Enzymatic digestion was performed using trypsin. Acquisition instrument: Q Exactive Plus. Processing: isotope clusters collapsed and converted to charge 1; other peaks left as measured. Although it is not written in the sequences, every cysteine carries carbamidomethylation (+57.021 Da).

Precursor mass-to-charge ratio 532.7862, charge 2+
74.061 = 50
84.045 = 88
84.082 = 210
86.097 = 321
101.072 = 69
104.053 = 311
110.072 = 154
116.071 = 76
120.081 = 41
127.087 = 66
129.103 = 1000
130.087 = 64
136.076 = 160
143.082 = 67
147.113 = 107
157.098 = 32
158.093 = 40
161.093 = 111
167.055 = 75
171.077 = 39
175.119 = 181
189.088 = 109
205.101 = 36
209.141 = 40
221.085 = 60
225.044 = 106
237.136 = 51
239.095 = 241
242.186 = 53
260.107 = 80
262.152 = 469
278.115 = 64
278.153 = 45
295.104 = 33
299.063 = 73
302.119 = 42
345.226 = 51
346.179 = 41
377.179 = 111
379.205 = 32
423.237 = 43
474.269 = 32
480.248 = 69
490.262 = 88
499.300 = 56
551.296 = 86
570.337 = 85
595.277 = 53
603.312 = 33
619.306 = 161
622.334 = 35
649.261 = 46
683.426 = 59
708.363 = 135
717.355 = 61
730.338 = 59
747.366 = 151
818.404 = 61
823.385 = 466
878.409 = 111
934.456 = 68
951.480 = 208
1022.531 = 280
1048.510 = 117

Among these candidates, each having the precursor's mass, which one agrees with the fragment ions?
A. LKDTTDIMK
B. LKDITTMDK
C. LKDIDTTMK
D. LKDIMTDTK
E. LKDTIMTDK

The answer is LKDIDTTMK, option C. The b and y ion matches total 6 for A, 6 for B, 9 for C, 6 for D and 5 for E.

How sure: very high, 99%
Peak assignments: 74.061 imm. T; 84.082 imm. K-NH3; 86.097 imm. L/I; 104.053 imm. M; 129.103 y1-H2O; 130.087 y1-NH3; 147.113 y1; 242.186 b2; 278.153 y2; 379.205 y3; 480.248 y4; 595.277 y5; 708.363 y6; 823.385 y7; 934.456 y8-NH3; 951.480 y8